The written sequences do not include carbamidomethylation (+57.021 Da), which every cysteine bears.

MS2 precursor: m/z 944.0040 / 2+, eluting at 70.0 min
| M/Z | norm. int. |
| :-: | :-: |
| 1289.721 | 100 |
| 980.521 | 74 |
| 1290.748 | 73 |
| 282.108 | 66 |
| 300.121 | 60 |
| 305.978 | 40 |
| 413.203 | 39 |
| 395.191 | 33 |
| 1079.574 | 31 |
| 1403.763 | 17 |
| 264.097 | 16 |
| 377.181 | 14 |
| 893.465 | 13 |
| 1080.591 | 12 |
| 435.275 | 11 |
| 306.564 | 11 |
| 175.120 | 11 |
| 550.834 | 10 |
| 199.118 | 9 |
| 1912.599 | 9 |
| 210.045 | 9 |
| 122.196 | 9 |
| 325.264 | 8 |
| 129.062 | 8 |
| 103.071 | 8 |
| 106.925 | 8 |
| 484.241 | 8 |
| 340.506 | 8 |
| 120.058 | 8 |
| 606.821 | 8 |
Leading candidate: [Acetyl]-EQLANPIVSSGNSLFLR
Match confidence: 0.85
Theoretical neutral mass: 1885.9898 Da; Share of listed intensity explained: 62%; Bond coverage: 8 of 16; Protein: Cubilin (CUBN, O60494); Residues: 1584-1600; Organism: Homo sapiens
Annotation:
y12	1289.721
y9	980.521
b2-H2O	282.108
b2	300.121
b3	413.203
b3-H2O	395.191
y10	1079.574
y13	1403.763
y3	435.275
y1	175.120
b4	484.241

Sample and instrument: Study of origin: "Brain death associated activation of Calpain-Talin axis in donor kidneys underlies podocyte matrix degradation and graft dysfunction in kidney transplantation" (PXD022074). Source species: Homo sapiens. Proteins were digested with trypsin. The instrument used was Q Exactive HF.